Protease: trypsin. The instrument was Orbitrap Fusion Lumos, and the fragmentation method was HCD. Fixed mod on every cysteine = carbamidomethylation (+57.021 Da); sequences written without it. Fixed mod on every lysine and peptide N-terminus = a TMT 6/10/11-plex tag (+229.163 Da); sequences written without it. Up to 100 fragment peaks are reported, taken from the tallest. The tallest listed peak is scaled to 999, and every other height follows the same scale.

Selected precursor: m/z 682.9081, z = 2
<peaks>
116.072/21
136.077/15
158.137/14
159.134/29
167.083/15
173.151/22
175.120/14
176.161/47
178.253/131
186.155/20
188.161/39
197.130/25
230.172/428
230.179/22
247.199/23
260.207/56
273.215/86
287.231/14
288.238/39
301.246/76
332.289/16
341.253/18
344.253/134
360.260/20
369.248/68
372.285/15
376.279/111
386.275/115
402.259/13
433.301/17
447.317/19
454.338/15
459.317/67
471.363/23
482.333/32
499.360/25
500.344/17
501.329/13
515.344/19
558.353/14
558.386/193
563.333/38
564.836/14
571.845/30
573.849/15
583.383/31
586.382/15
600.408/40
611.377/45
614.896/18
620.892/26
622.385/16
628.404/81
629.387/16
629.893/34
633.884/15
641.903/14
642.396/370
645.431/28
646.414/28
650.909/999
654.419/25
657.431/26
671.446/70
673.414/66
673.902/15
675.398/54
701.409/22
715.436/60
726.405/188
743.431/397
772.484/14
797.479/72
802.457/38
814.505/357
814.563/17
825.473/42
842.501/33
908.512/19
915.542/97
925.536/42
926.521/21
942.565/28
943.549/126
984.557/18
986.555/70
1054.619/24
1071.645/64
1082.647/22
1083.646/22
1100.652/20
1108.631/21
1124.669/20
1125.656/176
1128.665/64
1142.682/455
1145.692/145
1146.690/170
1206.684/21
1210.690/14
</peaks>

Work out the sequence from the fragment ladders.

The 2+ precursor at m/z 682.9081 corresponds to a neutral mass of 1363.802 Da.

In the b series, reading runs from the N-terminus and begins at a proton (1.007):
b1 386.275: +385.268 = R with the terminal +229.16
b2 499.360: +113.085 = L/I
b3 628.404: +129.044 = E
b4 743.431: +115.027 = D
b5 842.501: +99.070 = V
From the final b ion to the whole peptide (MH+ minus water): 504.30 = a mass that would fit K(+229.16) + M(+15.99)

Sequence with mass gaps: RLEDV{504.30}. L stands for leucine or isoleucine, which have the same mass.

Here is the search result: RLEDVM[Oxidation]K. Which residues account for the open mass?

The gap of 504.30 is M[Oxidation]K[TMT6plex], calculated 504.293.
Total: 1363.790 Da calculated, 1363.802 Da from the precursor.

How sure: very strong
Peak assignments: 230.172 intact tag, 376.279 y1, 386.275 b1, 459.317 y2-CH4SO, 471.363 a2, 482.333 b2-NH3, 499.360 b2, 558.386 y3-CH4SO, 600.408 a3, 611.377 b3-NH3, 622.385 y3, 628.404 b3, 650.909 precursor-CH4SO 2+, 673.414 y4-CH4SO, 673.902 precursor-H2O 2+, 715.436 a4, 726.405 b4-NH3, 743.431 b4, 802.457 y5-CH4SO, 814.505 a5, 825.473 b5-NH3, 842.501 b5, 915.542 y6-CH4SO, 925.536 b6-CH4SO